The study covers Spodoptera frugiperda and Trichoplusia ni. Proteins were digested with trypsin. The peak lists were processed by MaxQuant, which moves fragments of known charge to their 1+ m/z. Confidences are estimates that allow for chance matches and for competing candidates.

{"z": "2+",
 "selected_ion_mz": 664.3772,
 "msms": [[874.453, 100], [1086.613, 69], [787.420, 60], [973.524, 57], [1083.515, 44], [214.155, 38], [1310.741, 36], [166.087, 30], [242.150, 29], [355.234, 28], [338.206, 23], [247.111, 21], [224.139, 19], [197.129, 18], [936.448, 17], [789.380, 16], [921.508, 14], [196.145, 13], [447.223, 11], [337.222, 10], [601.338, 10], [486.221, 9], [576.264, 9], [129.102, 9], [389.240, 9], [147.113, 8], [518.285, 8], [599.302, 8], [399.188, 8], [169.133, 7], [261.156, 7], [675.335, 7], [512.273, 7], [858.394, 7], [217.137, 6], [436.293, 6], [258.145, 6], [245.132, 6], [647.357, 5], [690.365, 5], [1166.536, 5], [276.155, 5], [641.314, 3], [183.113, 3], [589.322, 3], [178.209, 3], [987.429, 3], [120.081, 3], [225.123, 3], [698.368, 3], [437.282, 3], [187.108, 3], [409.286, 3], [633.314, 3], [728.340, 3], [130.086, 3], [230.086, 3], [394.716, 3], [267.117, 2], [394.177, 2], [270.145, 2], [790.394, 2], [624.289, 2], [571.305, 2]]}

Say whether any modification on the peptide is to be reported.
No, there is none to report.

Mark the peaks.
129.102 [y1-H2O], 130.086 [y1-NH3], 147.113 [y1], 187.108 [int(VS)], 214.155 [a2], 224.139 [b2-H2O], 225.123 [b2-NH3], 242.150 [b2], 258.145 [y2-H2O], 270.145 [int(PTA)], 276.155 [y2], 337.222 [b3-H2O], 338.206 [b3-NH3], 355.234 [b3], 389.240 [y3], 399.188 [int(PTAE)], 436.293 [b4-H2O], 512.273 [int(PTAEI)], 518.285 [y4], 571.305 [y5-H2O], 589.322 [y5], 641.314 [int(PTAEIE)], 690.365 [y6], 787.420 [y7], 874.453 [y8], 921.508 [b9-H2O], 973.524 [y9], 1086.613 [y10]

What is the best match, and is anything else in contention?
QLLVSPTAEIEK (near certain)

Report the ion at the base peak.
The m/z 874.453 peak is y8, meaning the last 8 residues (SPTAEIEK), charge 1+.

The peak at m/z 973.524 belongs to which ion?
The peak at m/z 973.524 is y9: the last 9 residues (VSPTAEIEK), charge 1+.

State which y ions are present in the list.
y1, y2, y3, y4, y5, y6, y7, y8, y9 and y10.

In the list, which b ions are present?
b2 and b3.